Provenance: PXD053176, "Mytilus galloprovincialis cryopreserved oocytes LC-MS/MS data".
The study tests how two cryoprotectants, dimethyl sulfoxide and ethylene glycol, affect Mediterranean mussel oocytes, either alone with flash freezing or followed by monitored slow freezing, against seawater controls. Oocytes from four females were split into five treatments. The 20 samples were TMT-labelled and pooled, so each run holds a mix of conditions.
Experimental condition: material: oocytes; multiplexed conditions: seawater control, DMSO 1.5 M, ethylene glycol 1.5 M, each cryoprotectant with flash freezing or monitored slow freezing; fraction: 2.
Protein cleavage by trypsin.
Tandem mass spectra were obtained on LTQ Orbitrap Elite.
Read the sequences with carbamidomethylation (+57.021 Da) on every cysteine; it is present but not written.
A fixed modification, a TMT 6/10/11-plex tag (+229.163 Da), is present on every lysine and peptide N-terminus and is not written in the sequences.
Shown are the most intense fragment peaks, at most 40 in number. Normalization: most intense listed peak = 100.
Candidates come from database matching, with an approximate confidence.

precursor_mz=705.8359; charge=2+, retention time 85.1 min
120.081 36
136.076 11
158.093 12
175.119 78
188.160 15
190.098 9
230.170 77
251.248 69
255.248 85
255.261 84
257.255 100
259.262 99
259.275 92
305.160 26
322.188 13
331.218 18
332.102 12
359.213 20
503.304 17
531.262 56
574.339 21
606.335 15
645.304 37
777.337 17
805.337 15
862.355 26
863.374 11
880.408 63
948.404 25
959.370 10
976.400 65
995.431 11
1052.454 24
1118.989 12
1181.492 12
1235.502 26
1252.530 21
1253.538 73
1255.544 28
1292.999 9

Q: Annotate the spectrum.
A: 175.119: y1 +R; 322.188: y2 +F; 606.335: y5 +GNL; 880.408: y7 +NC; 995.431: y8 +D; 1052.454: y9 +G; 359.213: b1 +E; 531.262: b3 +GD; 645.304: b4 +N; 805.337: b5 +C; 862.355: b6 +G; 976.400: b7 +N; 158.093: y1-NH3; 305.160: y2-NH3; 863.374: y7-NH3; 959.370: b7-NH3; 331.218: a1; 777.337: a5; 948.404: a7; 332.102: internal-NCG; 120.081: imm(F); 230.170: cleaved tag

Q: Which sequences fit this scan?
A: EGDNCGNLFR
Assignment confidence: 0.99